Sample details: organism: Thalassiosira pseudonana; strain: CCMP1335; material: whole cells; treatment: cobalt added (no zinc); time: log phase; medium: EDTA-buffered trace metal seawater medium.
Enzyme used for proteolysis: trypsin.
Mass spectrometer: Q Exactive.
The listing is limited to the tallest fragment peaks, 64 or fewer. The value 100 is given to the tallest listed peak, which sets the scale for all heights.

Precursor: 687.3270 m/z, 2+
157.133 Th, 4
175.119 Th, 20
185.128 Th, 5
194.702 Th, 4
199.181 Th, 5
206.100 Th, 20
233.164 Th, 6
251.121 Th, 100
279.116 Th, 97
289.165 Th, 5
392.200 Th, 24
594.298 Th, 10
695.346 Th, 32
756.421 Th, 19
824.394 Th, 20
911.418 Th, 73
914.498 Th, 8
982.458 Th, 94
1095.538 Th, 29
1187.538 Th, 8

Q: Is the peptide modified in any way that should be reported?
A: Nope.

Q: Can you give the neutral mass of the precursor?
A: 1372.639 Da = 2 × (m/z − 1.00728).

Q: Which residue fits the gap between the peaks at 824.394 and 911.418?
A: The distance between the peaks is 87.024, which fits the residue mass of serine (S), 87.032.

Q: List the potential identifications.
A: MFIASETSAFNR
ID confidence: 99%

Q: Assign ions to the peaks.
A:
175.119 → y1
289.165 → y2
594.298 → y5
695.346 → y6
824.394 → y7
911.418 → y8
982.458 → y9
1095.538 → y10
279.116 → b2
392.200 → b3
251.121 → a2
157.133 → internal IA-CO
185.128 → internal IA

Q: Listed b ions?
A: b2 and b3.

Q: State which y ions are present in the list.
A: y1, y2, y5, y6, y7, y8, y9 and y10.